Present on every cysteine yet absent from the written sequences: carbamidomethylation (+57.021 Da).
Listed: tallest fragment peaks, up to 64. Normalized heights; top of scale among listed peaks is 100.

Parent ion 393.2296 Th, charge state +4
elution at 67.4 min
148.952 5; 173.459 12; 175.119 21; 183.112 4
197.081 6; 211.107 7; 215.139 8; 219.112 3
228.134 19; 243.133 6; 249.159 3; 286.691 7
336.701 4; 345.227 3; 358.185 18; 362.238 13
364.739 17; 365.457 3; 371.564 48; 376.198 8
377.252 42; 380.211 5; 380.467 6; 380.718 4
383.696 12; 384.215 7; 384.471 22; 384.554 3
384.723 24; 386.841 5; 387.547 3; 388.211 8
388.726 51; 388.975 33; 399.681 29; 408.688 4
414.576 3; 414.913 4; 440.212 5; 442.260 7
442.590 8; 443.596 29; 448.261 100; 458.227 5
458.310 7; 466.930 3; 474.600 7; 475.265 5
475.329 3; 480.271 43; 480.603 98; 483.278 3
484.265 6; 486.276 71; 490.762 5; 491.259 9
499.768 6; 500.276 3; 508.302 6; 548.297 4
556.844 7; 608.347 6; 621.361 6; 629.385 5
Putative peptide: LNTEIRDVGPLSKK [high, 99%]
Monoisotopic mass: 1568.8886 Da
Matched intensity: 47%
Backbone bonds with an ion: 9 of 13
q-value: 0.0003
Protein: Ephrin type-A receptor 4 (Epha4, Q03137)
Species: Mus musculus
Interpreted peaks:
211.107 b2-NH3
215.139 int(EI-CO)
228.134 b2
243.133 int(EI)
286.691 y5 2+
362.238 y3
364.739 y7 2+
371.564 y10 3+
388.726 prec-H2O 4+
388.975 prec-NH3 4+
414.576 y11 3+
414.913 y11 3+ isotope
440.212 b4-H2O
448.261 y12 3+
458.227 b4
475.265 b13 3+
475.329 y4
486.276 y13 3+
490.762 b9-H2O 2+
491.259 b9-NH3 2+
499.768 b9 2+
548.297 b10 2+
556.844 y10 2+
621.361 y11 2+

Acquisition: The sample derives from Mus musculus. Conditions of this sample: run type: fraction series; strain: C57BL/6; material: hippocampus; extract: synaptosome fraction; treatment: DSSO cross-linking; fraction: SCX fraction 18. Digest: trypsin. MS instrument: LTQ Orbitrap Elite | fragmentation: CID.